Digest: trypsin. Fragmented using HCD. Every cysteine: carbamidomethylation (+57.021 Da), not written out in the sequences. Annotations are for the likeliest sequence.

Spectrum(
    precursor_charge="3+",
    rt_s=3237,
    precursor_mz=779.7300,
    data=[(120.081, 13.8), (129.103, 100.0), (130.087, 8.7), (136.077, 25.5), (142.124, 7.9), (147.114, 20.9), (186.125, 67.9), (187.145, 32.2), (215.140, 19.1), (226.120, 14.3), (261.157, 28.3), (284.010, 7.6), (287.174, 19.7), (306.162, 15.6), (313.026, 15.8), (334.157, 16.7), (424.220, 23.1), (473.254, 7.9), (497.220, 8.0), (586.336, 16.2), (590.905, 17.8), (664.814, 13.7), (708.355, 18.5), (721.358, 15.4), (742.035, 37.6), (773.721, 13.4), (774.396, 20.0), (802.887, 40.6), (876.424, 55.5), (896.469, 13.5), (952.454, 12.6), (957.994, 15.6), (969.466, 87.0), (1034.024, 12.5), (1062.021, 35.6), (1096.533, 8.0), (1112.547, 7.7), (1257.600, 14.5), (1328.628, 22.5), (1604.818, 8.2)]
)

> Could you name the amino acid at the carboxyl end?
Lysine, symbol K.

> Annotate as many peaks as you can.
* 147.114 = y1
* 261.157 = y2
* 424.220 = y3
* 952.454 = y7
* 1257.600 = y10
* 1328.628 = y11
* 664.814 = y11++
* 721.358 = y12++
* 802.887 = y13++
* 876.424 = y14++
* 969.466 = y15++
* 1062.021 = y17++
* 708.355 = y17+++
* 1112.547 = y18++
* 742.035 = y18+++
* 215.140 = b2
* 586.336 = b5
* 896.469 = b7
* 129.103 = y1-H2O
* 130.087 = y1-NH3
* 187.145 = a2
* 773.721 = prec-H2O+++
* 186.125 = internal-GK
* 287.174 = internal-TGK
* 306.162 = internal-WF-CO
* 334.157 = internal-WF
* 473.254 = internal-TGKW
* 497.220 = internal-WFY
* 120.081 = imm F
* 136.077 = imm Y

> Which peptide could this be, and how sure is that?
ITGKWFYIASAFRNEEYNK (confidence 99%)